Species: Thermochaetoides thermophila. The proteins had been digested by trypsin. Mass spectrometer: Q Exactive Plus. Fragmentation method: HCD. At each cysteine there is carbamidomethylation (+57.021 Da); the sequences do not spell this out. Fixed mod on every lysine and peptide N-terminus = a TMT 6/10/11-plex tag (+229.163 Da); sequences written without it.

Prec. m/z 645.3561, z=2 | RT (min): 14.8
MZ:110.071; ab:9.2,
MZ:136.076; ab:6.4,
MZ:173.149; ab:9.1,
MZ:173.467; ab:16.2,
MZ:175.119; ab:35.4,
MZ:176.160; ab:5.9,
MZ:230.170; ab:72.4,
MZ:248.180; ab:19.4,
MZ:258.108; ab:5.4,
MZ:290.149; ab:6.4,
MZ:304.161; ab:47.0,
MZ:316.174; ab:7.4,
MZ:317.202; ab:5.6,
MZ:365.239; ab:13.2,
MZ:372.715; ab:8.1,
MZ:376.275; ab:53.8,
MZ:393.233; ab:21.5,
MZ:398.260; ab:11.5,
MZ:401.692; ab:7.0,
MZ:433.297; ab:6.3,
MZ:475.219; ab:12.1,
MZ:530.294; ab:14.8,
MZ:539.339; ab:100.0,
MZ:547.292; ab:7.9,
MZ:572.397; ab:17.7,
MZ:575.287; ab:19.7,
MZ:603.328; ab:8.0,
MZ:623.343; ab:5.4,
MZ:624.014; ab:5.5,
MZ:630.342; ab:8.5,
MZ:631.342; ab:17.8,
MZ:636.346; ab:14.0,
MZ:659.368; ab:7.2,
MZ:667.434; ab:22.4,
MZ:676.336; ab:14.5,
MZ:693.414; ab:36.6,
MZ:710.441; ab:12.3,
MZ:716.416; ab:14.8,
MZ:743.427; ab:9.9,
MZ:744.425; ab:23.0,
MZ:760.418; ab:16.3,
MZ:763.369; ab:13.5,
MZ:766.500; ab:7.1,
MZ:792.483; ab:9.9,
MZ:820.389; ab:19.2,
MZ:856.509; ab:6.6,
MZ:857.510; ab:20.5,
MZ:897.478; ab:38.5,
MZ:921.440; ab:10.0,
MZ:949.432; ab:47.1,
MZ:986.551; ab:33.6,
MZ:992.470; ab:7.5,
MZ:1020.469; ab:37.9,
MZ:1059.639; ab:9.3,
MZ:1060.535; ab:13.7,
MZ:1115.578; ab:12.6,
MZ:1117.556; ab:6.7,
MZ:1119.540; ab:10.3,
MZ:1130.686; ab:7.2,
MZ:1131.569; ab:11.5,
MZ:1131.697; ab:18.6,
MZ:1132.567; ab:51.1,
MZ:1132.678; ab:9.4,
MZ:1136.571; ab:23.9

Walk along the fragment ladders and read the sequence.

Precursor: m/z 645.3561; charge: 2+; neutral mass: 1288.698 Da.

y fragments, read from the C-terminus, starting with one water and one proton (19.018):
y1 175.119: +156.101 = R
y2 304.161: +129.042 = E
y ion 659.368: +355.207 = residues left unassigned
y ion 760.418: +101.050 = T
y ion 897.478: +137.060 = H
From the last y ion to the whole peptide (MH+): 392.23 = Y with the terminal +229.16

Take a proton (1.007) as the start and read the b series from the N-terminus:
b1 393.233: +392.226 = Y with the terminal +229.16
b2 530.294: +137.061 = H
b3 631.342: +101.048 = T
b4 744.425: +113.083 = L/I
b5 857.510: +113.085 = L/I
b6 986.551: +129.041 = E
Delta mass, final b ion to full peptide (MH+ minus water): 285.14 = a gap that may be E + R, or V + W (this step gives no order)

The matched peptide reads YHTLLEER and has a calculated mass of 1288.698 Da. Note that the steps do not separate L from I.

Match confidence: 99%
Assignments: immonium H = 110.071, immonium Y = 136.076, y1 = 175.119, cleaved tag = 230.170, y2 = 304.161, a1 = 365.239, b4++ = 372.715, b1 = 393.233, b2 = 530.294, b3 = 631.342, parent-H2O++ = 636.346, y5 = 659.368, b4 = 744.425, y6 = 760.418, b5 = 857.510, y7 = 897.478, b6 = 986.551